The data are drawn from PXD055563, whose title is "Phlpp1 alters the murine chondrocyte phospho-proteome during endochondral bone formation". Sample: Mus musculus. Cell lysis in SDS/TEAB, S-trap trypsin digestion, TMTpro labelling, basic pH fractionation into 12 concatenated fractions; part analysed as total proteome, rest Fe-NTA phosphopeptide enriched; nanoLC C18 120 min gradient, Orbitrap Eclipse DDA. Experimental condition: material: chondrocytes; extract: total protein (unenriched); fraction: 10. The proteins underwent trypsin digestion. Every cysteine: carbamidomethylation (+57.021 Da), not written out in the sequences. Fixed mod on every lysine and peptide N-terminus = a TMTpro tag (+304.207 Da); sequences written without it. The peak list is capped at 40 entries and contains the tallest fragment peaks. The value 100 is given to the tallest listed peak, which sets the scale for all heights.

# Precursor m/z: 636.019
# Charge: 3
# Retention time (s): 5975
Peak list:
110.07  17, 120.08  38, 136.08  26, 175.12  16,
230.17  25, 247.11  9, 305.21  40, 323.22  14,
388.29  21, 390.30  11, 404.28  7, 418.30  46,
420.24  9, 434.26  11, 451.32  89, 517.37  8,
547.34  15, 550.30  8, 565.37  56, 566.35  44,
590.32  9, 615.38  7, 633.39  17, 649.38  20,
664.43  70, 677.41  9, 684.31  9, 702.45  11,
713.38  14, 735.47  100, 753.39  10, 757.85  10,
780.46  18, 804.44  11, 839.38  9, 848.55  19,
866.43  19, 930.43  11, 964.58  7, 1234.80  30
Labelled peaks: y1 = 451.32; y2 = 566.35; y3 = 713.38; y5 = 930.43; b1 = 418.30; b2 = 565.37; b3 = 664.43; b4 = 735.47; b5 = 848.55; y3-64 = 649.38; y5-64 = 866.43; a1 = 390.30; F immonium = 120.08; tag ion = 305.21
Candidate sequences:
- LFVALQGCM[+15.9949]DK | 99%
Chemical formula: C72[13C]14H142N16[15N]4O23S2 | Theoretical neutral mass: 1905.0349 Da | Intensity explained: 63% | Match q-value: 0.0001 | Protein: Very long-chain specific acyl-CoA dehydrogenase, mitochondrial (Acadvl, P50544) | Protein's organism: Mus musculus | Precursor neutral mass: 1905.035 Da | Stretches of unproven order: G7-C8